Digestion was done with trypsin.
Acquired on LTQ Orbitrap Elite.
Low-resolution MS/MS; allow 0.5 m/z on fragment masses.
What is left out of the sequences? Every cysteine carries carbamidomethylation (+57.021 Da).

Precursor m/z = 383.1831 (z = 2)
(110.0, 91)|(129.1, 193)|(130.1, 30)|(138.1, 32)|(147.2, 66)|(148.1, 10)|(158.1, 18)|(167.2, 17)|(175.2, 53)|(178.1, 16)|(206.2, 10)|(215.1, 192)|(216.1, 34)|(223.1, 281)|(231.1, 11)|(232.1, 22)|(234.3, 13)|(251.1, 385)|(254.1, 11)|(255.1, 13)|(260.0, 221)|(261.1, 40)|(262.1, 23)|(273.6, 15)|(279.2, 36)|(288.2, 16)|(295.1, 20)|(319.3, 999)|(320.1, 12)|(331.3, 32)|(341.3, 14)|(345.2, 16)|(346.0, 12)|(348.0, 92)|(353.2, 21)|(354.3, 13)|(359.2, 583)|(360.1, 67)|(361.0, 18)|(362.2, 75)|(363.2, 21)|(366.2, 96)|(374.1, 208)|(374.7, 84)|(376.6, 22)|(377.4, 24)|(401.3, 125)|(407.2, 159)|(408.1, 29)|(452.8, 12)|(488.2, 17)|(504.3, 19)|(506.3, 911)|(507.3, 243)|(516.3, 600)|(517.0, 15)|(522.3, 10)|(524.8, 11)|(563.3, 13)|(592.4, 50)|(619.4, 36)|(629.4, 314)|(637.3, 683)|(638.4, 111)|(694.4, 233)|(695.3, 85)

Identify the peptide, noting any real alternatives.
#1 AGMFPDK, probability 99%

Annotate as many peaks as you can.
319.3  y5++
506.3  y4
637.3  y5
359.2  y3
507.3  y4 isotope
694.4  y6
260.0  b3
374.1  prec-H2O++
129.1  b2
407.2  b4
638.4  y5 isotope
348.0  y6++
695.3  y6 isotope
360.1  y3 isotope
147.2  y1
408.1  b4 isotope
232.1  a3